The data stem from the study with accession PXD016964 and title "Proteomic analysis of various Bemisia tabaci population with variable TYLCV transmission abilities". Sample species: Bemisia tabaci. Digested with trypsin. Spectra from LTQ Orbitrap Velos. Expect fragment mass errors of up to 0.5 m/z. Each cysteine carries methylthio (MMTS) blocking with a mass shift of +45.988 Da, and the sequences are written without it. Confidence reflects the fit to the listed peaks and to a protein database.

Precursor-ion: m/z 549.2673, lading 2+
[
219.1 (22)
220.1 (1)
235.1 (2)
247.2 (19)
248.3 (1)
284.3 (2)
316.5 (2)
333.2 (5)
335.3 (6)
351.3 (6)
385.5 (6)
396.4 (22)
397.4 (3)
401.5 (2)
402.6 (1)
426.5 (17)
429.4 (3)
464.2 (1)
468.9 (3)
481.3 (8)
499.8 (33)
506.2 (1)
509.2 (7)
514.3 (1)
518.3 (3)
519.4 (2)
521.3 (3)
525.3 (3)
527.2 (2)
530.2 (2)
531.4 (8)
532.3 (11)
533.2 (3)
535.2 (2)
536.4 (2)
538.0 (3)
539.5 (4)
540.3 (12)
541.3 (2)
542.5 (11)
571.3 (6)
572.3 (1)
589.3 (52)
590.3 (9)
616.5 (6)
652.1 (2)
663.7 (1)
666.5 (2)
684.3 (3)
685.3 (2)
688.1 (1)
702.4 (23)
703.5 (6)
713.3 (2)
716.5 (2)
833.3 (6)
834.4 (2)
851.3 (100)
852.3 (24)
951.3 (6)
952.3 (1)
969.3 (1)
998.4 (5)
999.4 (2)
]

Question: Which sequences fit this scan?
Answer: VFCIGFTHK
Confidence in the match: 0.99

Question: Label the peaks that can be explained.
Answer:
- y4, 532.3
- y5 +G, 589.3
- y6 +I, 702.4
- y7 +C, 851.3
- y7^2, 426.5
- y8 +F, 998.4
- y8^2, 499.8
- b2 +VF, 247.2
- b4 +CI, 509.2
- b6 +GF, 713.3
- y5-H2O, 571.3
- y6-H2O, 684.3
- y7-H2O, 833.3
- a2, 219.1
- p-H2O^2, 540.3
- y4 13C, 533.2
- y5 13C, 590.3
- y6 13C, 703.5
- y7 13C, 852.3
- y8 13C, 999.4